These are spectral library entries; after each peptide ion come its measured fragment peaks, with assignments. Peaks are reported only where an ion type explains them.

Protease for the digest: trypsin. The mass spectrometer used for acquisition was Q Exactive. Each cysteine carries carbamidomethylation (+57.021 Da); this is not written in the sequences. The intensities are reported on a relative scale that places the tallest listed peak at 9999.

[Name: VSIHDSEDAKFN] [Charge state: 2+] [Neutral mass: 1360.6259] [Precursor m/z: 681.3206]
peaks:
110.071=9999 immonium H
120.081=7521 immonium F
133.061=3527 y1
159.112=1233 a2
173.128=765 int(SI-CO)
187.107=1536 b2
200.139=2134 int(AK)
201.123=908 int(SI)
223.155=693 int(IH-CO)
251.150=1344 int(IH)
253.092=3948 int(HD)
263.102=2372 y2-NH3
280.128=3756 y2
282.181=562 b3-H2O
332.107=581 int(DSE)
338.182=856 int(SIH)
340.124=522 int(HDS)
347.208=458 int(AKF)
366.177=1122 int(IHD)
391.197=414 y3-NH3
403.146=405 int(SEDA)
408.224=1160 y3
409.257=1465 a4
437.250=1545 b4
447.133=442 int(DSED)
453.208=631 int(SIHD)
462.232=572 y4-NH3
469.167=563 int(HDSE)
479.260=667 y4
523.215=551 y9-NH3(2+)
531.727=1114 y9(2+)
552.276=1620 b5
639.311=514 b6
793.334=1305 y7-NH3
810.355=405 y7
865.360=509 b8-H2O
883.376=2659 b8
908.368=402 y8-NH3
925.388=731 y8
936.402=559 b9-H2O
954.414=1964 b9
1062.445=507 y9
Confidence: almost certain

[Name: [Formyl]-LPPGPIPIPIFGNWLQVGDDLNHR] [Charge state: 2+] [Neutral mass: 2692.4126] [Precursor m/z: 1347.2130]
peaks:
155.081=1357 int(PG)
175.119=4879 y1
211.144=5543 a2
239.138=9622 b2
252.133=3564 int(PPG)
294.167=434 y2-H2O
295.151=571 y2-NH3
308.197=1542 a3
312.177=4990 y2
336.190=2393 b3
358.211=848 int(PIF)
365.218=3872 a4
375.202=1018 b4-H2O
393.212=6037 b4
409.192=533 y3-NH3
415.235=475 int(PIFG)
421.280=1067 int(PIPI)
426.217=838 y3
462.270=9999 a5
490.266=1289 b5
529.276=491 int(PIFGN)
539.303=4311 y4
575.356=2074 a6
603.348=1697 b6
654.331=3971 y5
715.353=449 int(PIFGNW)
809.350=452 y7-NH3
826.374=2893 y7
908.434=427 y8-NH3
925.450=1661 y8
940.967=836 y16(2+)
941.465=1474 y16(2+) 13C
1036.484=559 y9-NH3
1053.497=1059 y9
1166.576=1180 y10
1276.656=837 y23(2+)
1352.645=729 y11
1523.745=1176 y13
1863.878=450 y16-NH3
1880.941=2633 y16
1881.947=3897 y16 13C
Confidence: highly likely

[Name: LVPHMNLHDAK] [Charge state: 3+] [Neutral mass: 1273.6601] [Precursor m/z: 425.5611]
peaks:
104.053=324 immonium M
110.071=8256 immonium H
129.102=3657 y1-H2O
130.086=1432 y1-NH3
147.113=2453 y1
185.164=9999 a2
200.139=728 y2-H2O
201.123=257 y2-NH3
207.124=1671 int(PH-CO)
213.159=1329 b2
218.149=4074 y2
235.118=6440 int(PH)
241.111=248 int(HM-CO)
246.090=465 int(MN)
251.150=238 int(LH)
253.093=2053 int(HD)
269.106=939 int(HM)
322.492=277 y8(3+)
324.129=433 int(HDA)
333.176=1443 y3
354.843=263 y9(3+)
365.191=244 int(NLH)
366.176=432 int(LHD)
383.147=493 int(HMN)
452.222=370 y4-H2O
470.234=1299 y4
474.229=250 y8-H2O(2+)
483.233=1636 y8(2+)
496.232=1025 int(HMNL)
531.760=272 y9(2+)
583.316=416 y5
593.285=484 int(PHMNL)
697.362=986 y6
828.400=1703 y7
965.451=405 y8
Confidence: almost certain